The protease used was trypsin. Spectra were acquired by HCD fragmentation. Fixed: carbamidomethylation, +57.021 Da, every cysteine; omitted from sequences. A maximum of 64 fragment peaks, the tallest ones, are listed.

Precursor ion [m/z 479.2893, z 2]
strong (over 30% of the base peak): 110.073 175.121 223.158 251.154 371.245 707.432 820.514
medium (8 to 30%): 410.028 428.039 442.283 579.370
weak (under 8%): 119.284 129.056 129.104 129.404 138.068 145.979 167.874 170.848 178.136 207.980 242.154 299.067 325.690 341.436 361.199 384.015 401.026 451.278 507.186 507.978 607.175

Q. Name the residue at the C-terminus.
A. R, that is, arginine.

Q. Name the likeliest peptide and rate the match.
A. HLQKYLR 0.95

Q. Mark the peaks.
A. {"y1": 175.121, "y3": 451.278, "y4": 579.370, "y5": 707.432, "y6": 820.514, "b2": 251.154, "b3-H2O": 361.199, "a2": 223.158, "int(LQ)": 242.154, "Imm-H": 110.073}

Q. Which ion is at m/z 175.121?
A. m/z 175.121 is due to y1, that is, the last residue (R), charge 1+.